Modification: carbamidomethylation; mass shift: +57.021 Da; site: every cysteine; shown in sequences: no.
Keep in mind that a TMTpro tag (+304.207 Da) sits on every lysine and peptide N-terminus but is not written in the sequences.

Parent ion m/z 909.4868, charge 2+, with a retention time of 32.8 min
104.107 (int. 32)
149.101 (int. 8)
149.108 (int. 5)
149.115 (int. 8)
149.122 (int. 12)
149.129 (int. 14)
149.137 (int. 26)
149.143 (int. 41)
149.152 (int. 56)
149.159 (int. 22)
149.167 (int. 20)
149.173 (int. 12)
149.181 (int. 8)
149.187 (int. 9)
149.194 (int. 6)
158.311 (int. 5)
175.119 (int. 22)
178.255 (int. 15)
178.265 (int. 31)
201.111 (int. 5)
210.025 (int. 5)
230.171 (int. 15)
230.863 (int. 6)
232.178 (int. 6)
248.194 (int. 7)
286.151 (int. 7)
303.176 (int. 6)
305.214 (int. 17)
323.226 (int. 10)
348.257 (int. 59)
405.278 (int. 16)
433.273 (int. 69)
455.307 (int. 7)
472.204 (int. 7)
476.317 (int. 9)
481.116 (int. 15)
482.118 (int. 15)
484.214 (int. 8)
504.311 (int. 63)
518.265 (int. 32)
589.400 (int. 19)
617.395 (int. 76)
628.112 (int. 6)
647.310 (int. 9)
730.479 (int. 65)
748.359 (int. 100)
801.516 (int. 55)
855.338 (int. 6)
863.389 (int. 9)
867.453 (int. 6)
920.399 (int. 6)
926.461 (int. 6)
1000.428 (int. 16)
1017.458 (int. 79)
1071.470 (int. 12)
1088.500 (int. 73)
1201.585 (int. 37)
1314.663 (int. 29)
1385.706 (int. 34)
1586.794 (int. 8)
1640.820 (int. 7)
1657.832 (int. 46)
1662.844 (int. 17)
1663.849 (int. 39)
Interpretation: QALIAPGDTESQQR
ID confidence: near certain, 99%
Theoretical neutral mass: 1816.9604 Da; Mass error: -0.7 ppm; Explained intensity: 58%; Bonds covered: 12 of 13; Residues whose order the peaks leave open: S11-Q12
Fragment ions: 175.12 -> y1 | 303.18 -> y2 | 518.27 -> y4 | 647.31 -> y5 | 748.36 -> y6 | 863.39 -> y7 | 920.40 -> y8 | 1017.46 -> y9 | 1088.50 -> y10 | 1201.59 -> y11 | 1314.66 -> y12 | 1385.71 -> y13 | 433.27 -> b1 | 504.31 -> b2 | 617.40 -> b3 | 730.48 -> b4 | 801.52 -> b5 | 286.15 -> y2-17 | 1000.43 -> y9-17 | 1071.47 -> y10-17 | 405.28 -> a1 | 476.32 -> a2 | 589.40 -> a3 | 305.21 -> whole tag

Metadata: Organism: Mus musculus. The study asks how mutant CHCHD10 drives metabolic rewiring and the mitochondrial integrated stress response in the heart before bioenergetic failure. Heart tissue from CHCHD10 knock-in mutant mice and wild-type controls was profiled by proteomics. The sample: material: heart. Digested with trypsin. Spectra from Orbitrap Fusion Lumos, fragmentation method HCD.